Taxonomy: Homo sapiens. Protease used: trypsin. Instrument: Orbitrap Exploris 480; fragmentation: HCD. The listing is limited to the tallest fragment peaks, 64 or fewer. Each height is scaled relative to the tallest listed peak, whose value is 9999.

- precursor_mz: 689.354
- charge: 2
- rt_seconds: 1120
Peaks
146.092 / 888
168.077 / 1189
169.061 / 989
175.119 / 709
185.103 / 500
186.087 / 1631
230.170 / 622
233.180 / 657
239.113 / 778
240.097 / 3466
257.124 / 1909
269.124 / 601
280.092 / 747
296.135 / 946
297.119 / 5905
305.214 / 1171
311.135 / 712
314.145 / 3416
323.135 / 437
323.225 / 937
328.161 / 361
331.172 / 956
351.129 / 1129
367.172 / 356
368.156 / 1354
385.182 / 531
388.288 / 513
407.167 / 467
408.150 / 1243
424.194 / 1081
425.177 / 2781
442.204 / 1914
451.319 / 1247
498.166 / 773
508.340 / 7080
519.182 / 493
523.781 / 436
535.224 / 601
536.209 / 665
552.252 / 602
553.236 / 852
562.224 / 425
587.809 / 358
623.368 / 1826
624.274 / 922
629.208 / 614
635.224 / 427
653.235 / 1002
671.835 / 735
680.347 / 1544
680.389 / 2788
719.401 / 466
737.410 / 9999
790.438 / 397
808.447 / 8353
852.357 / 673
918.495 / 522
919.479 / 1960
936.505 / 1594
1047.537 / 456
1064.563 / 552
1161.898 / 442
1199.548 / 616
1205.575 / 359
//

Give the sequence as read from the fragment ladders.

The neutral mass of the precursor (m/z 689.354, 2+) is 1376.693 Da.

From a start of water plus a proton (19.018), the y ions read from the C-terminal end:
y1 451.319: +432.301 = K(+304.21)
y2 508.340: +57.021 = G
y3 623.368: +115.028 = D
y4 680.389: +57.021 = G
y5 737.410: +57.021 = G
y6 808.447: +71.037 = A
y7 936.505: +128.058 = Q
y8 1064.563: +128.058 = Q
End of the y ladder to MH+: 313.14 = a stretch of undetermined residues

b series read N-terminus first; origin at a proton (1.007):
b2 186.087: +185.080 = a gap (could be A + N, or G + Q, in either order)
b3 314.145: +128.058 = Q
b4 442.204: +128.059 = Q

These steps get as far as (185.080 Da)QQQAGGDGK(+304.21), leaving the gaps open.

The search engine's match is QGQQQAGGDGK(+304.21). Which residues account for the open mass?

The gap of 185.080 is QG, calculated 185.080.
Peptide mass: 1376.697 Da (calculated).

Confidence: 0.99
Marked peaks: 451.319: y1, 508.340: y2, 623.368: y3, 680.389: y4, 737.410: y5, 808.447: y6, 936.505: y7, 1064.563: y8, 186.087: b2, 314.145: b3, 442.204: b4, 719.401: y5-H2O, 790.438: y6-H2O, 918.495: y7-H2O, 919.479: y7-NH3, 1047.537: y8-NH3, 523.781: y8-H2O(2+), 587.809: y9-H2O(2+), 168.077: b2-H2O, 169.061: b2-NH3, 296.135: b3-H2O, 297.119: b3-NH3, 424.194: b4-H2O, 425.177: b4-NH3, 552.252: b5-H2O, 553.236: b5-NH3, 624.274: b6-NH3, 852.357: b9-H2O, 680.347: p-H2O(2+), 257.124: internal QQ, 328.161: internal QQA, 385.182: internal QQQ, 305.214: cleaved tag